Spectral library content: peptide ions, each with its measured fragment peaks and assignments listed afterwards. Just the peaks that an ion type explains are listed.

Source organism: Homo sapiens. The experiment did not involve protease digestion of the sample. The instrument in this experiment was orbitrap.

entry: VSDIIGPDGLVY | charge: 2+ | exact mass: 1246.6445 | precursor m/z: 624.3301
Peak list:
182.081 1.000 "y1"
86.097 0.743 "immonium L/I"
136.075 0.640 "immonium Y"
302.134 0.572 "b3"
387.224 0.354 "a4"
415.219 0.335 "b4"
281.150 0.288 "y2"
854.420 0.248 "b9"
270.108 0.221 "int(GPD)"
316.149 0.214 "int(SDI)"
383.191 0.210 "int(IGPD)"
284.125 0.204 "b3-H2O"
720.355 0.129 "y7"
429.233 0.122 "int(SDII)"
836.417 0.109 "b9-H2O"
528.303 0.105 "b5"
482.262 0.095 "int(PDGLV)"
327.129 0.092 "int(GPDG)"
500.307 0.085 "a5"
187.108 0.081 "b2"
213.087 0.072 "int(PD)"
967.506 0.056 "b10"
Certainty: 99%

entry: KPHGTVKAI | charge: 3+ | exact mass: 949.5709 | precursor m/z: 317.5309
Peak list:
84.081 1.000 "immonium K-NH3"
86.097 0.510 "immonium L/I"
72.082 0.238 "immonium V"
725.427 0.147 "y7"
132.102 0.138 "y1"
110.071 0.122 "immonium H"
822.480 0.080 "y8"
173.597 0.065 "b3-NH3++"
203.138 0.053 "y2"
226.156 0.051 "b2"
209.128 0.045 "b2-NH3"
402.738 0.043 "y8-H2O++"
Certainty: 99%